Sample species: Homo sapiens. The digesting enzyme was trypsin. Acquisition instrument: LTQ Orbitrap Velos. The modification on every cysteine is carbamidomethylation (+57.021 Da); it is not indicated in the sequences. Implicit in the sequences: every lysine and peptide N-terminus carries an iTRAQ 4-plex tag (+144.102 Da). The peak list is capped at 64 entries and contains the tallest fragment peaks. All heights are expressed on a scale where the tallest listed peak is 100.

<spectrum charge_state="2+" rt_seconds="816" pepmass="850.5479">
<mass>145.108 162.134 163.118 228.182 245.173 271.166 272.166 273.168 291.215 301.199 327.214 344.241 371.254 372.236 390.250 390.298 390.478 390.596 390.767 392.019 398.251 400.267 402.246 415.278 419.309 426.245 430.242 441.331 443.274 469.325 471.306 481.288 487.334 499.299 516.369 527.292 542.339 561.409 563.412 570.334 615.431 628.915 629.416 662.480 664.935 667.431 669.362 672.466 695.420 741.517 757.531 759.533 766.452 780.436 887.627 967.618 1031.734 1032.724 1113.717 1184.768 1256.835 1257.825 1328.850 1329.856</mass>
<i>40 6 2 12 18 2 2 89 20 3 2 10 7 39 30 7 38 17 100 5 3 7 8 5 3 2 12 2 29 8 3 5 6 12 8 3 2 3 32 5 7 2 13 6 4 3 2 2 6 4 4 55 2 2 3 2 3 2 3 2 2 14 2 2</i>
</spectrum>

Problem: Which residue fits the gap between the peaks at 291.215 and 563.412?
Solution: The two peaks differ by 272.197; this matches lysine (K) with an iTRAQ 4-plex tag, residue mass 272.197.

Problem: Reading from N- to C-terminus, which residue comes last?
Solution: K, that is, lysine.

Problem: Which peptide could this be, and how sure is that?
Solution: QVAPEKPVKK
P(correct): 0.99

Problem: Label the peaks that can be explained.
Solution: 145.108 is intact tag | 245.173 is a(1) | 273.168 is b(1) | 291.215 is y(1) | 344.241 is a(2) | 372.236 is b(2) | 402.246 is int(EK) | 415.278 is a(3) | 426.245 is b(3)-NH3 | 443.274 is b(3) | 469.325 is int(KPV) | 481.288 is int(PEK-H2O) | 499.299 is int(PEK) | 516.369 is y(5)++ | 563.412 is y(2) | 570.334 is int(APEK) | 629.416 is y(7)++ | 662.480 is y(3) | 664.935 is y(8)++ | 669.362 is b(5) | 695.420 is int(PEKPV) | 741.517 is y(4)-H2O | 759.533 is y(4) | 967.618 is int(PEKPVK) | 1031.734 is y(5) | 1032.724 is y(5) iso1 | 1257.825 is y(7) | 1328.850 is y(8) | 1329.856 is y(8) iso1

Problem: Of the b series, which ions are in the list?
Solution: b1, b2, b3 and b5.

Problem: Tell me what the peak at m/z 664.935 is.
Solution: m/z 664.935 is due to y(8)++, that is, the last 8 residues (APEKPVKK), charge 2+.

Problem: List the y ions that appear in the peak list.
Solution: y1, y2, y3, y4, y5, y7 and y8.

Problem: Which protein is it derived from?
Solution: Activated RNA polymerase II transcriptional coactivator p15 (SUB1, P53999), residues 30 to 39.